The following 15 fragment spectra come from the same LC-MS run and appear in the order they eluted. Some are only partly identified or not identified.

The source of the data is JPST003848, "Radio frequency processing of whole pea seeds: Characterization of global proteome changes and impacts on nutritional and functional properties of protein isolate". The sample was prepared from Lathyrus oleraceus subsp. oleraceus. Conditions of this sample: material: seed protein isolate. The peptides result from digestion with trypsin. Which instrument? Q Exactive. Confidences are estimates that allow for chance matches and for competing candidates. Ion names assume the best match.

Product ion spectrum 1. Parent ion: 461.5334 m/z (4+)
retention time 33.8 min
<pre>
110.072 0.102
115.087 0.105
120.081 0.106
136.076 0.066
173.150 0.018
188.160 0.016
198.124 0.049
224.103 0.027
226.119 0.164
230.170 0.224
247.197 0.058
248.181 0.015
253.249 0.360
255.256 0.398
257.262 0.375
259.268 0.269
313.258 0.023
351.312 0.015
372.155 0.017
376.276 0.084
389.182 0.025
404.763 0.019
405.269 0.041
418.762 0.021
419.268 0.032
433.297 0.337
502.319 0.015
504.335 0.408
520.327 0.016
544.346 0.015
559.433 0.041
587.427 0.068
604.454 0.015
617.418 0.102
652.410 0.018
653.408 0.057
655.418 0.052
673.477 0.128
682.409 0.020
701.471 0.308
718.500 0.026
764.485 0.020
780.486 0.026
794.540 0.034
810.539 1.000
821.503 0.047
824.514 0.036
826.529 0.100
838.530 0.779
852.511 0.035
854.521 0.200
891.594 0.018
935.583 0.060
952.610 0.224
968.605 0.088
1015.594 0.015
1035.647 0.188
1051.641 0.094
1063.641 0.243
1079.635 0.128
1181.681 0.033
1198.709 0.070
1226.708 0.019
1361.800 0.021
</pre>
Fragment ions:
  110.07 immonium H
  120.08 immonium F
  230.17 tag ion
  376.28 y1
  389.18 internal-P(ox)QF
  433.30 y2
  504.34 y3
  559.43 a1
  587.43 b1
  617.42 y4
  673.48 a2
  701.47 b2
  764.49 y5
  810.54 a3
  821.50 b3-NH3
  838.53 b3
  1051.64 a5
  1079.64 b5
  1198.71 a6
  1226.71 b6
Suggested sequence: (tmt)-K(tmt)NHP(ox)QFLAGK(tmt) - 0.50; or (tmt)-K(tmt)NH(ox)PQFLAGK(tmt) - 0.10
These differ only in where the modification sits.

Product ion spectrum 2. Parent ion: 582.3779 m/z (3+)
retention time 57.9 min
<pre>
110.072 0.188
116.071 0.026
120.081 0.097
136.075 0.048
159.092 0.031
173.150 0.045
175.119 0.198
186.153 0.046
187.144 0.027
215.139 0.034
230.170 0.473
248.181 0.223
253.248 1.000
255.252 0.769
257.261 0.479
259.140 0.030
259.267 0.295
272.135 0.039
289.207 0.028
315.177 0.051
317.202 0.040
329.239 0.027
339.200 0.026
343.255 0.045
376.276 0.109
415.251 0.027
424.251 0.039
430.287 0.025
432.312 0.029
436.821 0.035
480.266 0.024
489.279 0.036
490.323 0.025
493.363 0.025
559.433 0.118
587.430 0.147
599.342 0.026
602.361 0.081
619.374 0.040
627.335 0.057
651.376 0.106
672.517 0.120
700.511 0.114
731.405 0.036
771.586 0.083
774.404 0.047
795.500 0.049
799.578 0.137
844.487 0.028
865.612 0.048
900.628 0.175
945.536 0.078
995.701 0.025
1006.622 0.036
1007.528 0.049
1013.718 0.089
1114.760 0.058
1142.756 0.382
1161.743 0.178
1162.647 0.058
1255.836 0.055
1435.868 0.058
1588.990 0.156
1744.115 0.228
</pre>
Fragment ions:
  175.12 y1
  230.17 tag ion
  272.14 y2-NH3
  489.28 y4
  559.43 a1
  587.43 b1
  602.36 y5
  672.52 a2
  700.51 b2
  731.41 y6
  771.59 a3
  799.58 b3
  844.49 y7
  900.63 b4
  945.54 y8
  995.70 b5-H2O
  1013.72 b5
  1114.76 a6
  1142.76 b6
  1255.84 b7
  1744.12 parent
Suggested sequence: (tmt)-K(tmt)IVTLEILSNR as its M+1 isotope - 0.99
Chemical formula: C73[13C]8H144N18[15N]2O21
Bonds covered: 8 of 10

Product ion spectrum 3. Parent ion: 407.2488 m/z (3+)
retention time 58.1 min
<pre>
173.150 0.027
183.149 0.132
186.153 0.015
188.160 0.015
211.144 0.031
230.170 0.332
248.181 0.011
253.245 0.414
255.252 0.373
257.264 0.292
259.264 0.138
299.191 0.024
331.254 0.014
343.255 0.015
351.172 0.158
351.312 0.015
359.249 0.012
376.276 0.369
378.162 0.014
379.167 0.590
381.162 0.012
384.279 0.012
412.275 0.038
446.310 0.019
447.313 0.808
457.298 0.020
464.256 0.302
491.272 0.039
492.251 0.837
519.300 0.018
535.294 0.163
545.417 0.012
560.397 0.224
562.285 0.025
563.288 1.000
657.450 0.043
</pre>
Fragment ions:
  183.15 internal-PL-CO
  211.14 internal-PL
  230.17 tag ion
  351.17 a1
  359.25 y1-NH3
  376.28 y1
  379.17 b1
  447.31 y2
  464.26 a2
  492.25 b2
  535.29 a3
  560.40 y3
  563.29 b3
  657.45 y4
Suggested sequence: [+229.1629]-C[+45.9877]LAPLAK[+229.1629] - 0.90

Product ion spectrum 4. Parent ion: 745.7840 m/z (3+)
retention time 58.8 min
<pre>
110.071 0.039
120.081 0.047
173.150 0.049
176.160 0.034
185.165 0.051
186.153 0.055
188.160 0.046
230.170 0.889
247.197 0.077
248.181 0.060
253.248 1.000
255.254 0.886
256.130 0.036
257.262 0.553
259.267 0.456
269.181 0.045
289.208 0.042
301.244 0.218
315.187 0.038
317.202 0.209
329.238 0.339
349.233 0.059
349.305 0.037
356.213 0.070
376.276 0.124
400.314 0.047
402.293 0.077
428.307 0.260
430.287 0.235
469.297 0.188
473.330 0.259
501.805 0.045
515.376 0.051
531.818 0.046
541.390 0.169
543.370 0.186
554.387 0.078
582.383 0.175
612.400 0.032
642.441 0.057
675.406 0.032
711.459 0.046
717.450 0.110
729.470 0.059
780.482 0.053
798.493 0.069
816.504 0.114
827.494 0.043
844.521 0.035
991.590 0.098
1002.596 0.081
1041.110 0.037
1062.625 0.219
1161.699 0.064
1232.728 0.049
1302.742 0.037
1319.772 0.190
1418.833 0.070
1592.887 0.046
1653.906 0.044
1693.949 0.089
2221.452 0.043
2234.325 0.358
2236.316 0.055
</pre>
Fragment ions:
  120.08 immonium F
  230.17 tag ion
  301.24 a1
  329.24 b1
  376.28 y1
  400.31 a2
  428.31 b2
  473.33 y2
  531.82 y7++
  541.39 b3
  612.40 y3-NH3
  642.44 b4
  711.46 b5-H2O
  729.47 b5
  798.49 b6-H2O
  816.50 b6
  827.49 y5-NH3
  844.52 y5
  991.59 y6
  1002.60 b8
  1062.63 y7
  1161.70 y8
  1232.73 y9
  1302.74 y10-NH3
  1319.77 y10
  1418.83 y11
  1592.89 y13
  1693.95 y14
  2234.33 parent
Suggested sequence: (tmt)-VVLTSSVSAVAFNTRPK(tmt) as its M+1 isotope - 0.99
Chemical formula: C95[13C]8H174N24[15N]2O28
Bonds covered: 14 of 16
Species: Pisum sativum

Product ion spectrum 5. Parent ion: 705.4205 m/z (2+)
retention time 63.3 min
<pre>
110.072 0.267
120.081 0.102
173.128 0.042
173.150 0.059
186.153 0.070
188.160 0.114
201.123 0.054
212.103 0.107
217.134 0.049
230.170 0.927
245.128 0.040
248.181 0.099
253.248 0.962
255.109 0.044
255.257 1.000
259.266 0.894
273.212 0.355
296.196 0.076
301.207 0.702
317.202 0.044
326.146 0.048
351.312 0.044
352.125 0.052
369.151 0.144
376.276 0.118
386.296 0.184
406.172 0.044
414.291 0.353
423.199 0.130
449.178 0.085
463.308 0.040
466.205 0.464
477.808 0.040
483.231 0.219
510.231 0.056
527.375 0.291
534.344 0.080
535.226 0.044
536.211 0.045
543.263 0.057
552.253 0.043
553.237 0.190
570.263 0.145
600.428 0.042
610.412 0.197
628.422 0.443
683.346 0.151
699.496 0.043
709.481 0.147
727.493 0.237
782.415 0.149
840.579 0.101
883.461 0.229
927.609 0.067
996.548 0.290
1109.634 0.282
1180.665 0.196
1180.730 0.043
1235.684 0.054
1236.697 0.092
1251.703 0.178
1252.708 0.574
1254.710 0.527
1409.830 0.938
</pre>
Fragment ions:
  230.17 tag ion
  255.11 y2-NH3
  273.21 a1
  301.21 b1
  369.15 y3-NH3
  386.30 a2
  414.29 b2
  466.21 y4-NH3
  483.23 y4
  527.38 b3
  552.25 y5-H2O
  553.24 y5-NH3
  570.26 y5
  600.43 a4
  610.41 b4-H2O
  628.42 b4
  683.35 y6
  699.50 a5
  709.48 b5-H2O
  727.49 b5
  782.42 y7
  840.58 b6
  883.46 y8
  927.61 b7
  996.55 y9
  1109.63 y10
  1409.83 parent
Suggested sequence: (tmt)-AILTVLSPND(-h2o)R - 0.85
Chemical formula: C60[13C]4H109N16[15N]O18
Bonds covered: 7 of 10

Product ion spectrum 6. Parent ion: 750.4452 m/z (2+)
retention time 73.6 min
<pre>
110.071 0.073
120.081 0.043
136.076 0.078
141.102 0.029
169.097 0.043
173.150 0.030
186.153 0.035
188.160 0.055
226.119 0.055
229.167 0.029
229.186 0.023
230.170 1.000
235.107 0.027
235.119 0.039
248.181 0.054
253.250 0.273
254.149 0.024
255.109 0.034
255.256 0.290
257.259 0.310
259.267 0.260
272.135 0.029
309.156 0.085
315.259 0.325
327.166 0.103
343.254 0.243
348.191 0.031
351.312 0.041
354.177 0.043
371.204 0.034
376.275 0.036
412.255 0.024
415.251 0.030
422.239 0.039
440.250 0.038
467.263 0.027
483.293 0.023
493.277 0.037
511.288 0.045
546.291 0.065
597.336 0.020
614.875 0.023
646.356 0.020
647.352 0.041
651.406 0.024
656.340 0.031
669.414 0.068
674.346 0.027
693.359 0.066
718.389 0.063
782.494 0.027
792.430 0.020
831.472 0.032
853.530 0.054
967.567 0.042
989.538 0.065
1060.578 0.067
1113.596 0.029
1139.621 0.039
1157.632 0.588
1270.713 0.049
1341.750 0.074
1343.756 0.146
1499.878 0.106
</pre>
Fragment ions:
  136.08 immonium Y
  226.12 internal-PAG
  230.17 tag ion
  255.11 y2-NH3
  272.14 y2
  315.26 a1
  327.17 internal-PAGT
  343.25 b1
  348.19 internal-IAY
  354.18 y3-NH3
  371.20 y3
  440.25 internal-PAGTI
  467.26 y4-NH3
  511.29 internal-PAGTIA
  647.35 y5
  651.41 b5-H2O
  669.41 b5
  718.39 y6
  782.49 b6
  831.47 y7
  853.53 b7
  989.54 y9
  1060.58 y10
  1139.62 y11-H2O
  1157.63 y11
  1499.88 parent
Suggested sequence: (tmt)-LPAGTIAYLVN(-nh3)R - 0.70

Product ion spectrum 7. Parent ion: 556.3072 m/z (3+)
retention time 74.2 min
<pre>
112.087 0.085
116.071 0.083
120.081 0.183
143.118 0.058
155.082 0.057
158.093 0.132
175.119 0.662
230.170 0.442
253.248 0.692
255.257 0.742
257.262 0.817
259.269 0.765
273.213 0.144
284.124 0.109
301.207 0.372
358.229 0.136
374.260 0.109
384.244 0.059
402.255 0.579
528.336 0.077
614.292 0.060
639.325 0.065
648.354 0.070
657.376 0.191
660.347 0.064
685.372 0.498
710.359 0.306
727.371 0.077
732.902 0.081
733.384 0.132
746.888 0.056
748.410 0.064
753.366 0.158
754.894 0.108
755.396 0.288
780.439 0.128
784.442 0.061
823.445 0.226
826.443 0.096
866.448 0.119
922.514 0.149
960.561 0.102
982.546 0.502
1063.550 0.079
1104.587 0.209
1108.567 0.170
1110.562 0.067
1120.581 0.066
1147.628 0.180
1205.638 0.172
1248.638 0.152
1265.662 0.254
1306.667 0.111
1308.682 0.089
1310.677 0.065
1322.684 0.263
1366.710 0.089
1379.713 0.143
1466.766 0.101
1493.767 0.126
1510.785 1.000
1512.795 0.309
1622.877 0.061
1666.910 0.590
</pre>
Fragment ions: none
Suggested sequence: not identified

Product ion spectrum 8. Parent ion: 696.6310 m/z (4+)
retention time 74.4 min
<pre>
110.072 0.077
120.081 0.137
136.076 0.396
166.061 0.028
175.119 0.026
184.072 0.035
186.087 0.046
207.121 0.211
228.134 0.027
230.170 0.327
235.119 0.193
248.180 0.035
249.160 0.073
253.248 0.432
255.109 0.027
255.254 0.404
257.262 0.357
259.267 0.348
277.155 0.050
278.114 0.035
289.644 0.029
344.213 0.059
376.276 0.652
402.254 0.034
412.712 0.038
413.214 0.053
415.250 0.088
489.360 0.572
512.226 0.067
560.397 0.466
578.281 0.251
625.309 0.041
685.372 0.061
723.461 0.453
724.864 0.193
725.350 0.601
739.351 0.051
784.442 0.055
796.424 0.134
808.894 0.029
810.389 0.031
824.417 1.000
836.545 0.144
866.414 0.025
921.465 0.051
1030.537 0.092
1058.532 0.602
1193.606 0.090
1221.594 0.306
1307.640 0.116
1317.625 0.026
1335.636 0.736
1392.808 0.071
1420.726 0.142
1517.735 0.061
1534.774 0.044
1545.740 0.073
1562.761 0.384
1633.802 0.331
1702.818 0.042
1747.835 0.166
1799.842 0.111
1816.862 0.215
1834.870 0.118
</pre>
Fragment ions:
  110.07 immonium H
  120.08 immonium F
  136.08 immonium Y
  186.09 internal-NA
  228.13 internal-NL
  230.17 tag ion
  235.12 internal-PH
  249.16 internal-IY-CO
  277.16 internal-IY
  278.11 internal-YN
  344.21 b1
  376.28 y1
  413.21 internal-NLNA
  415.25 b2
  489.36 y2
  512.23 internal-PHYN
  560.40 y3
  578.28 b3
  625.31 internal-PHYNL
  723.46 y4
  724.86 b10++
  725.35 b4
  739.35 internal-PHYNLN
  796.42 a5
  808.89 b12-NH3++
  824.42 b5
  836.55 y5
  921.47 b6
  1030.54 a7
  1058.53 b7
  1221.59 b8
  1307.64 a9
  1317.63 b9-H2O
  1335.64 b9
  1534.77 a11
  1545.74 b11-NH3
  1562.76 b11
  1633.80 b12
  1747.84 b13
  1816.86 b14-H2O
  1834.87 b14
Suggested sequence: (tmt)-NAM(diox)FVPHYNLNANSIIYALK(tmt) - 0.90
Chemical formula: C122[13C]8H201N29[15N]2O34S
Bonds covered: 19 of 19

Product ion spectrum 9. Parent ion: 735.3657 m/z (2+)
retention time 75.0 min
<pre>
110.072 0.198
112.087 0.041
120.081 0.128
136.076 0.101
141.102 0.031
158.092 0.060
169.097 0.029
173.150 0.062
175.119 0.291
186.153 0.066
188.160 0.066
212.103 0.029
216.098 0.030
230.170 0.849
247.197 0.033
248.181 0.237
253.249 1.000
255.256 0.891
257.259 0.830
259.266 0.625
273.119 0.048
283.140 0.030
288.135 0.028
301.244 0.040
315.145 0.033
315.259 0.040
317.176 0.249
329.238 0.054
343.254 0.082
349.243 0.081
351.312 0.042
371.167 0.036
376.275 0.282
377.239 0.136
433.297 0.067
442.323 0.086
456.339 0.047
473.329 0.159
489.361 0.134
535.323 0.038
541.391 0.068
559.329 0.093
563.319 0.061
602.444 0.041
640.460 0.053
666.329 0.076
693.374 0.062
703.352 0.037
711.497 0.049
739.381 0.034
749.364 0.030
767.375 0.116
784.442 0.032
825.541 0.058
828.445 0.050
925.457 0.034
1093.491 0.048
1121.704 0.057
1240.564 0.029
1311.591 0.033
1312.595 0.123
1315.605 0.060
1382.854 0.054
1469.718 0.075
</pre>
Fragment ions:
  112.09 immonium R-NH3
  120.08 immonium F
  158.09 y1-NH3
  175.12 y1
  230.17 tag ion
  273.12 y2-NH3
  349.24 a1
  377.24 b1
  535.32 a2
  563.32 b2
  666.33 b3
  703.35 y5
  739.38 a4
  749.36 b4-H2O
  767.38 b4
  1093.49 y8
  1469.72 parent
Suggested sequence: [+229.1629]-FWCTWQVDR - 0.65

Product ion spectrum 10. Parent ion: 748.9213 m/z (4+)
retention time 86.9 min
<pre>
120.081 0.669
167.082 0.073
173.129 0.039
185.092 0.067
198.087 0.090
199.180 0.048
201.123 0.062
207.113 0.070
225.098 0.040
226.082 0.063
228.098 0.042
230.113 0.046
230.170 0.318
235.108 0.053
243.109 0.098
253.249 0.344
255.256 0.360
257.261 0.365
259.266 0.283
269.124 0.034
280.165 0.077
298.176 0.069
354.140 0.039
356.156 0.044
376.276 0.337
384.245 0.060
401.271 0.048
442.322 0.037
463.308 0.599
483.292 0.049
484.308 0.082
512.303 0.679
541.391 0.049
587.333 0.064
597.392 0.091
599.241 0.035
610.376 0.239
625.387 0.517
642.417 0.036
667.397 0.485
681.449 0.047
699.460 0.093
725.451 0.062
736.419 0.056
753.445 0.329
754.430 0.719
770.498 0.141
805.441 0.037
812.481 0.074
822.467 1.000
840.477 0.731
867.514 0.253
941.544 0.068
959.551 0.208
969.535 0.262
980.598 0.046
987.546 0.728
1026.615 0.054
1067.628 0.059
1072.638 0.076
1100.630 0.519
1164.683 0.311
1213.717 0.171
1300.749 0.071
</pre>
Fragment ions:
  120.08 immonium F
  167.08 internal-PS-H2O
  173.13 internal-LS-CO
  185.09 internal-PS
  201.12 internal-LS
  207.11 internal-SF-CO
  230.11 internal-TQ
  230.17 tag ion
  235.11 internal-SF
  243.11 internal-QN
  280.17 internal-PSL-H2O
  298.18 internal-PSL
  376.28 y1
  384.25 b2
  463.31 y2
  484.31 a3
  512.30 b3
  597.39 a4
  610.38 y3
  625.39 b4
  667.40 y4
  725.45 a5
  736.42 b5-NH3
  753.45 b5
  754.43 y5
  812.48 a6
  822.47 b6-H2O
  840.48 b6
  867.51 y6
  959.55 a7
  969.54 b7-H2O
  980.60 y7
  987.55 b7
  1067.63 y8
  1072.64 a8
  1100.63 b8
  1164.68 y9
  1213.72 b9
  1300.75 b10
Suggested sequence: (tmt)-PGQLQSFLLSGTQNQPSLLSGFSK(tmt) - 0.99
Chemical formula: C129[13C]8H220N32[15N]2O40
Bonds covered: 18 of 23

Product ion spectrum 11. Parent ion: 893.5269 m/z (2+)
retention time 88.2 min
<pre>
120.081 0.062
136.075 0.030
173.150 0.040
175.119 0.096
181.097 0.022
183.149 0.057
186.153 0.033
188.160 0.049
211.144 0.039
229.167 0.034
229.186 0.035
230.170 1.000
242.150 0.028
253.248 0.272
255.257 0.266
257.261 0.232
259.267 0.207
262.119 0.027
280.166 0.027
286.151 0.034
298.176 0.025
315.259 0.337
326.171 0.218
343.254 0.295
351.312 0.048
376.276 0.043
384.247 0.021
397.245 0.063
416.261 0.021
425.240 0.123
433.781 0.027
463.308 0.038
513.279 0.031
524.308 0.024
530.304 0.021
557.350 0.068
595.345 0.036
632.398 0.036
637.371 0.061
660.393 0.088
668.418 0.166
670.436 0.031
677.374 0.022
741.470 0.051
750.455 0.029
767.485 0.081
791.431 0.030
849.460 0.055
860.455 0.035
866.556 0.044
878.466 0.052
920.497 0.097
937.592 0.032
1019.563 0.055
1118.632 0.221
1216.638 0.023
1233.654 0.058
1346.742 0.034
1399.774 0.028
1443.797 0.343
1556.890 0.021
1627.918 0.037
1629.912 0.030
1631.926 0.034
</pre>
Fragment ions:
  120.08 immonium F
  175.12 y1
  230.17 tag ion
  242.15 internal-VAA
  286.15 y2-NH3
  315.26 a1
  326.17 internal-PLD
  343.25 b1
  416.26 y3
  425.24 internal-PLDV
  513.28 y4-NH3
  524.31 internal-PLDVV
  530.30 y4
  595.35 internal-PLDVVA
  668.42 b4
  677.37 y5
  767.49 b5
  849.46 y7
  866.56 b6
  920.50 y8
  937.59 b7
  1019.56 y9
  1118.63 y10
  1216.64 y11-NH3
  1233.65 y11
  1346.74 y12
  1443.80 y13
Suggested sequence: (tmt)-LPLDVVAATFNLQR - 0.99
Chemical formula: C79[13C]4H137N20[15N]O22
Bonds covered: 11 of 13

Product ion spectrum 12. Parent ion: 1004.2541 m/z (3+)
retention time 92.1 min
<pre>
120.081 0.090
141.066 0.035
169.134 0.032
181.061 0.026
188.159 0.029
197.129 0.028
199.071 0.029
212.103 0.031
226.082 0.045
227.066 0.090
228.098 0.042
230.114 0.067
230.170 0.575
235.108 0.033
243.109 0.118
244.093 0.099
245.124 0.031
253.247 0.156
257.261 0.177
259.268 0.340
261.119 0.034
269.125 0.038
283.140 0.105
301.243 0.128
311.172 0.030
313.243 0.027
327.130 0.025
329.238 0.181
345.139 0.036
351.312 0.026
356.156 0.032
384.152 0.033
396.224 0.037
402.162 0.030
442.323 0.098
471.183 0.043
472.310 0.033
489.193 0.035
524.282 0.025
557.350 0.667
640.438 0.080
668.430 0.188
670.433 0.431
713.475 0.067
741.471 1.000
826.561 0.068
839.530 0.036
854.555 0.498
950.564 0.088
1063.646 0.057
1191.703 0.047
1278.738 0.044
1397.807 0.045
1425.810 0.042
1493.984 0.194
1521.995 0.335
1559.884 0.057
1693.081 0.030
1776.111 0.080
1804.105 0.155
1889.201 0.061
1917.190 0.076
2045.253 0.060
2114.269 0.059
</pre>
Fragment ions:
  120.08 immonium F
  169.13 internal-PV-CO
  197.13 internal-PV
  212.10 internal-TQ-H2O
  230.11 internal-TQ
  230.17 tag ion
  235.11 internal-SF
  243.11 y2-H2O
  244.09 y2-NH3
  261.12 y2
  283.14 internal-PGQ
  301.24 a1
  311.17 internal-PVN
  329.24 b1
  345.14 y3-NH3
  396.22 internal-PGQL
  402.16 y4-NH3
  442.32 b2
  472.31 internal-NK(tmt)
  489.19 y5-NH3
  524.28 internal-PGQLQ
  557.35 b3
  668.43 internal-PVNK(tmt)
  670.43 b4
  713.48 a5
  741.47 b5
  826.56 a6
  854.56 b6
  1776.11 a13
  1804.11 b13
  1889.20 a14
  1917.19 b14
  2045.25 b15
  2114.27 b16-H2O
Suggested sequence: (tmt)-VLDLAIPVNK(tmt)PGQLQSFLLSGTQN - 0.90
Chemical formula: C131[13C]8H230N32[15N]2O39
Bonds covered: 10 of 23

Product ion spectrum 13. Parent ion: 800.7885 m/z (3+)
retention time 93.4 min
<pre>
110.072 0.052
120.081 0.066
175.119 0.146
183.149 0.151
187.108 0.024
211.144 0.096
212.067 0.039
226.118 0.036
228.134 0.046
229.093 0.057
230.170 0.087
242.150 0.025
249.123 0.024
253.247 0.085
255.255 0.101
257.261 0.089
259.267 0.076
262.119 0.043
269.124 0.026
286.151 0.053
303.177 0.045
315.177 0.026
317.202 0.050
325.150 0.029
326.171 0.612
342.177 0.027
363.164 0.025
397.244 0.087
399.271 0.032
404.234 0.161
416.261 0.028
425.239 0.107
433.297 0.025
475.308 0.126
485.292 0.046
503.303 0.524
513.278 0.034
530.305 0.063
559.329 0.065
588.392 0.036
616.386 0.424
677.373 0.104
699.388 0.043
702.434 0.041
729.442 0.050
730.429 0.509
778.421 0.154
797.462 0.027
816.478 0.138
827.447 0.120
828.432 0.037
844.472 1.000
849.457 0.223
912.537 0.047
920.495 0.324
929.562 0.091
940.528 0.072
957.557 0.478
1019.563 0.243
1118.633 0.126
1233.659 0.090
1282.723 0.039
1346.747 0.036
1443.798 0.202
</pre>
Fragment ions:
  120.08 immonium F
  175.12 y1
  183.15 internal-LP-CO
  187.11 internal-SV
  211.14 internal-LP
  228.13 internal-IN
  229.09 internal-NN
  230.17 tag ion
  242.15 internal-LQ
  249.12 internal-TF
  262.12 internal-FN
  286.15 y2-NH3
  303.18 y2
  317.20 b1
  326.17 internal-PLD
  342.18 internal-INN
  363.16 internal-TFN
  404.23 b2
  416.26 y3
  425.24 internal-PLDV
  475.31 a3
  485.29 b3-H2O
  503.30 b3
  513.28 y4-NH3
  530.31 y4
  588.39 a4
  616.39 b4
  677.37 y5
  702.43 a5
  730.43 b5
  778.42 y6
  816.48 a6
  827.45 b6-NH3
  844.47 b6
  849.46 y7
  920.50 y8
  929.56 a7
  940.53 b7-NH3
  957.56 b7
  1019.56 y9
  1118.63 y10
  1233.66 y11
  1282.72 b10
  1346.75 y12
  1443.80 y13
Suggested sequence: (tmt)-SSVINNLPLDVVAATFNLQR - 0.99
Chemical formula: C104[13C]4H179N28[15N]O32
Bonds covered: 19 of 19

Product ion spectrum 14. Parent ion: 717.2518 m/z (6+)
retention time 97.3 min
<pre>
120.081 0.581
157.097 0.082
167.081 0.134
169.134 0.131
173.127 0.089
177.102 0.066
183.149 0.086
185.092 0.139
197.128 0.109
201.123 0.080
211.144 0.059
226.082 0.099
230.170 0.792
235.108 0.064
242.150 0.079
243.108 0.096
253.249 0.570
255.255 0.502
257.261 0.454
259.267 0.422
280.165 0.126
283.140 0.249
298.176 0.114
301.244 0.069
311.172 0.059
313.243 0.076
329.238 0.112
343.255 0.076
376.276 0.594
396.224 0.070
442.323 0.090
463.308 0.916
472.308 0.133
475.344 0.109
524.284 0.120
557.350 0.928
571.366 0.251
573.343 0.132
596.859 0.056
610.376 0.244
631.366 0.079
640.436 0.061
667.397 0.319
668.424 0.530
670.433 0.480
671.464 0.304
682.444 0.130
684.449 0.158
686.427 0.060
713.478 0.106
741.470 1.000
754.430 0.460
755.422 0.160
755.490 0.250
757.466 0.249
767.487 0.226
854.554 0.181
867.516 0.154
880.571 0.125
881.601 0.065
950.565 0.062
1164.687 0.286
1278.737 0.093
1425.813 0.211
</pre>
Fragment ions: none
Suggested sequence: none found

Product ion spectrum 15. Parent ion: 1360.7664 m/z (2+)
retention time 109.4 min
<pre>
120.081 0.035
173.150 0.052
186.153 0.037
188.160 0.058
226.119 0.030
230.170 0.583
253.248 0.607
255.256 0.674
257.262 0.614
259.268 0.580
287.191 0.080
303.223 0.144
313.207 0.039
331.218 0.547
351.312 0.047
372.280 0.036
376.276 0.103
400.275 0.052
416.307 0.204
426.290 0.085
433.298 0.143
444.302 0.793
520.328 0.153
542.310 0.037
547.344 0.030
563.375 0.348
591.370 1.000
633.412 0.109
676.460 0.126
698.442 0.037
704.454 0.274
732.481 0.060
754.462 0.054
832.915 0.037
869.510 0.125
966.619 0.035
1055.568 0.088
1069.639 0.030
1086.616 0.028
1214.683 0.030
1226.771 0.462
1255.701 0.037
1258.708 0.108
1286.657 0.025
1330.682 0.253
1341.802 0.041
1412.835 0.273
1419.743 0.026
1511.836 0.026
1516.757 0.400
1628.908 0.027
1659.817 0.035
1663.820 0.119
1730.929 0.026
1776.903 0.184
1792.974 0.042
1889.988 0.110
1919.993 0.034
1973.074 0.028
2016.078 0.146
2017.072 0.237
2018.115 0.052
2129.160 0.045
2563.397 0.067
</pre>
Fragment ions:
  120.08 immonium F
  226.12 internal-PQ
  230.17 tag ion
  303.22 a1
  331.22 b1
  376.28 y1
  416.31 a2
  426.29 b2-H2O
  433.30 y2
  444.30 b2
  520.33 y3
  563.38 a3
  591.37 b3
  633.41 y4
  676.46 a4
  704.45 b4
  732.48 y5
  1341.80 y10
  1412.84 y11
  1516.76 b11
  1628.91 y13
  1663.82 b12
  1776.90 b13
  1889.99 b14
  2017.07 y16
Suggested sequence: (tmt)-TLFLPQYTDADFILVVLSGK(tmt) plus a sodium ion in place of a proton (+21.982 Da), site not determined - 0.45; or (tmt)-TIFLPQYTDADFILVVLSGK(tmt) with a sodium ion in place of a proton (+21.982 Da); the site is not settled - 0.45
I/L variants: identical fragment masses.